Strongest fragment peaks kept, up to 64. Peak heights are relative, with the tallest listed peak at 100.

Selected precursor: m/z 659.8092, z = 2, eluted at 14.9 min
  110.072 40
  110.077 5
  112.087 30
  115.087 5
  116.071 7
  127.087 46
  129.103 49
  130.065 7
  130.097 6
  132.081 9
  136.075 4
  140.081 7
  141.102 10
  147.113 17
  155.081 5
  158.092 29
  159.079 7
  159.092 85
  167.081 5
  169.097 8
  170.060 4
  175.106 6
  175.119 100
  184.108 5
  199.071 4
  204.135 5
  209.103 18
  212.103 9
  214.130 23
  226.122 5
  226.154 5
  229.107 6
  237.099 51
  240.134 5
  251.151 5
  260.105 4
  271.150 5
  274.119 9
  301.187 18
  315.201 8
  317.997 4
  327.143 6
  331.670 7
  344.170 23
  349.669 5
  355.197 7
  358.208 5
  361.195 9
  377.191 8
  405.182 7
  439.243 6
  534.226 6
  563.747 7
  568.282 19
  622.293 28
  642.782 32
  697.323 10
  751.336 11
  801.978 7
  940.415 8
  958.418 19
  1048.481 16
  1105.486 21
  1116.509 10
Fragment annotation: 175.119 -> y1 +R | 361.195 -> y2 +W | 622.293 -> y5 +SSS | 751.336 -> y6 +E | 1048.481 -> y9 +PAE | 1105.486 -> y10 +G | 214.130 -> b1 +(+57.02)-R | 271.150 -> b2 +G | 439.243 -> b4 +PA | 568.282 -> b5 +E | 697.323 -> b6 +E | 958.418 -> b9 +SSS | 158.092 -> y1-NH3 | 344.170 -> y2-NH3 | 940.415 -> b9-H2O | 563.747 -> b10-H2O^2 | 127.087 -> int(GP-CO) | 141.102 -> int(PA-CO) | 155.081 -> int(GP) | 169.097 -> int(PA) | 274.119 -> int(SW) | 112.087 -> immonium R-NH3 | 159.092 -> immonium W
Assignment: (+57.02)-RGPAEESSSWR
Match confidence: fairly high
Theoretical neutral mass: 1317.6062 Da | Error: -1.8 ppm | Intensity explained: 55% | Bond coverage: 7 of 10 | Protein: Eukaryotic translation initiation factor 3 subunit A (EIF3A, Q14152) | Organism: Homo sapiens | Observed mass: 1317.604 Da | Residues whose order the peaks leave open: P3-A4

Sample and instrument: Derived from Homo sapiens. Sample conditions: strain: HEK293T; material: cells; genotype: control shRNA; treatment: RAD52-FLAG bait; extract: anti-FLAG immunoprecipitation. Proteolytic enzyme: trypsin. Instrument used: Q Exactive. Fragmentation used: HCD.